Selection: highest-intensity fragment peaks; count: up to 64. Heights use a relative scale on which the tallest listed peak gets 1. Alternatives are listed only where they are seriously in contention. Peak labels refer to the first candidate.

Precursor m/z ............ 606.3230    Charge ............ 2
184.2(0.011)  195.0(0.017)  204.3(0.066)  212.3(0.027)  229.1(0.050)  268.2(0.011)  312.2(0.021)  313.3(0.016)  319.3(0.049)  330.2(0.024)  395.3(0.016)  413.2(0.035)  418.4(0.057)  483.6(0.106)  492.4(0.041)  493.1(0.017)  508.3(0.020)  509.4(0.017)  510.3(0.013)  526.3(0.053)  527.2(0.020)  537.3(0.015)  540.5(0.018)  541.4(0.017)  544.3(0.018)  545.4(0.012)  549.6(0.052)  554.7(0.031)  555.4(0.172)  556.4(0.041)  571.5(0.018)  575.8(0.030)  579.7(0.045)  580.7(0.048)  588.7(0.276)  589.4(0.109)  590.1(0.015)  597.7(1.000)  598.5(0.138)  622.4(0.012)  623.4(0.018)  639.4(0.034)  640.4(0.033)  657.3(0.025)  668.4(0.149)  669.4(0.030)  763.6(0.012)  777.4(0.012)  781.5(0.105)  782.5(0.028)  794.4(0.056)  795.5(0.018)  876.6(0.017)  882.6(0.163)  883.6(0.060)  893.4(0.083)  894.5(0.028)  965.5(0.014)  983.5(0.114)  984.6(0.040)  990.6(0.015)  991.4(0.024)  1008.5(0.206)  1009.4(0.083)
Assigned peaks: 204.3: y2, 319.3: y3, 418.4: y4, 555.4: y5, 668.4: y6, 781.5: y7, 882.6: y8, 983.5: y9, 492.4: y9 2+, 229.1: b2, 330.2: b3, 657.3: b6, 794.4: b7, 893.4: b8, 1008.5: b9, 483.6: y9-H2O 2+, 212.3: b2-NH3, 312.2: b3-H2O, 413.2: b4-H2O, 526.3: b5-H2O, 639.4: b6-H2O, 991.4: b9-NH3, 597.7: precursor-H2O 2+, 556.4: y5 13C, 669.4: y6 13C, 782.5: y7 13C, 795.5: b7 13C, 883.6: y8 13C, 894.5: b8 13C, 984.6: y9 13C, 1009.4: b9 13C
Best hit: NNTTLIHVN[Deamidated]GK (0.99)
PTMs: deamidation on N9 | Monoisotopic mass: 1210.6306 Da | Precursor error: +0.7 ppm | Matched intensity: 72% | Bonds covered: 8 of 10 | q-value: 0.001 | Measured neutral mass: 1210.631 Da

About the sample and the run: Species in the dataset: Bathymodiolus thermophilus and Bathymodiolus azoricus. Sample conditions: material: gill tissue. Proteins were proteolysed with trypsin. Low-resolution MS/MS; allow 0.5 m/z on fragment masses.